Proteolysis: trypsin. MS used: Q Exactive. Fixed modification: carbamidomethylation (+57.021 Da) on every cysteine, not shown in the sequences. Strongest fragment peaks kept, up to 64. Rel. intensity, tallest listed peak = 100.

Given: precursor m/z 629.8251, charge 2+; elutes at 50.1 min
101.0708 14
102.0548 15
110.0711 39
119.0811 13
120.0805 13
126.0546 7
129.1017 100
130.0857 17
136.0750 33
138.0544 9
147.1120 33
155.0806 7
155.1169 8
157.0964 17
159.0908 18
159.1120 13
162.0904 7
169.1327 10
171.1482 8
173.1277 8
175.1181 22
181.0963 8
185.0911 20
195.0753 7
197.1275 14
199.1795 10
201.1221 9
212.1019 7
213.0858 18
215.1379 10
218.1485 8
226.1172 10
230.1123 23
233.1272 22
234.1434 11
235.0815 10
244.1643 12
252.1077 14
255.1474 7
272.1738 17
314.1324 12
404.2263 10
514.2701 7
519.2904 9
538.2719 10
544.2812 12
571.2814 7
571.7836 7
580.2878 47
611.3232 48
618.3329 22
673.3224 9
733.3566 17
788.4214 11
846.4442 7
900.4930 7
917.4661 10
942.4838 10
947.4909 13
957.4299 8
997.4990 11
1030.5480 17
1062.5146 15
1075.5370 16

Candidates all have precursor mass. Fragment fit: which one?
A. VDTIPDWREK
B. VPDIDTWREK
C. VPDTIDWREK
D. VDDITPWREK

C = VPDTIDWREK. The b and y ions that match come to 4 for A, 6 for B, 8 for C and 3 for D.

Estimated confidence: confident, 99%
Fragment matches: Imm-E at 102.0548 | y1-H2O at 129.1017 | y1-NH3 at 130.0857 | y1 at 147.1120 | Imm-W at 159.0908 | a2 at 169.1327 | b2 at 197.1275 | int(PDT) at 314.1324 | y9-H2O 2+ at 571.2814 | y9-H2O 2+ isotope at 571.7836 | y9 2+ at 580.2878 | y4 at 618.3329 | y5 at 733.3566 | y6 at 846.4442 | y7 at 947.4909 | y8 at 1062.5146